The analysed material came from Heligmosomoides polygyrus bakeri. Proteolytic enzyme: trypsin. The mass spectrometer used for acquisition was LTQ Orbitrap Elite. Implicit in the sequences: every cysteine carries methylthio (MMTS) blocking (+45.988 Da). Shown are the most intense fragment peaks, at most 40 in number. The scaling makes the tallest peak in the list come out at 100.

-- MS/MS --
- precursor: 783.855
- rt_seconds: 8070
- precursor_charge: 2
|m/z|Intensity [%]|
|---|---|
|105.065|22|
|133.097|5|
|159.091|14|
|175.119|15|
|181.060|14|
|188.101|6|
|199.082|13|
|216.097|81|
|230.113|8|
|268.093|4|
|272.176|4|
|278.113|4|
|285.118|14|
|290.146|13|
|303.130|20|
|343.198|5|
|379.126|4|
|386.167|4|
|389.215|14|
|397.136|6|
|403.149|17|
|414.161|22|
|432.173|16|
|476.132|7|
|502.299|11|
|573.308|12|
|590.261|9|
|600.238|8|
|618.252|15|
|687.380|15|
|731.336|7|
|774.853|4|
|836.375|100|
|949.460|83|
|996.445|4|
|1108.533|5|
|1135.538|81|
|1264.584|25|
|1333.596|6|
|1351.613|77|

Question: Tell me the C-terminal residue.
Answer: Arginine, i.e. R.

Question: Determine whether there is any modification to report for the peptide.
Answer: No, none to report.

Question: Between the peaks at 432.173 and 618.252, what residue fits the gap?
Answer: Observed difference: 186.079. Matching residue: tryptophan (W). Residue mass: 186.079.

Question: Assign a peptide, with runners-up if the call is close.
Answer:
1) SQSEWICNALVDR | near certain

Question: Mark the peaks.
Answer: y1 175.119, y2 290.146, y3 389.215, y4 502.299, y6 687.380, y7 836.375, y8 949.460, y9 1135.538, y10 1264.584, y11 1351.613, b2 216.097, b3 303.130, b4 432.173, b5 618.252, b6 731.336, y11-H2O 1333.596, b3-H2O 285.118, b4-H2O 414.161, b5-H2O 600.238, a2 188.101, a5 590.261, precursor-H2O^2+ 774.853, Imm-W 159.091

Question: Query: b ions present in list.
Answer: b2, b3, b4, b5 and b6.